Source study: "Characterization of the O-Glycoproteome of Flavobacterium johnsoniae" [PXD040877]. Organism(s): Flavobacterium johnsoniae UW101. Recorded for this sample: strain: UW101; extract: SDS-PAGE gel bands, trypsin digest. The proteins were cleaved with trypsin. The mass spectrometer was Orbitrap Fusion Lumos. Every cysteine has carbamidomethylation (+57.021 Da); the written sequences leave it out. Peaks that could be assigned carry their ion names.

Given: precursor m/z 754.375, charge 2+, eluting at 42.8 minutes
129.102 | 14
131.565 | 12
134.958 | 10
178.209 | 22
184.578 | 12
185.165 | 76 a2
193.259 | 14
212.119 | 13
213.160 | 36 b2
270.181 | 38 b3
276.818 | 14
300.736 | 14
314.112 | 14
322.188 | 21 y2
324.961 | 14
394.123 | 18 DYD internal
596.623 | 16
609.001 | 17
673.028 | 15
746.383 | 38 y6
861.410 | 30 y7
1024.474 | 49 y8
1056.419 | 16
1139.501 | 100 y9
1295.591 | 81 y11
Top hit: LVGVDYDVIN(-nh3)DFR
Posterior probability: 0.70
Neutral mass: 1506.735 Da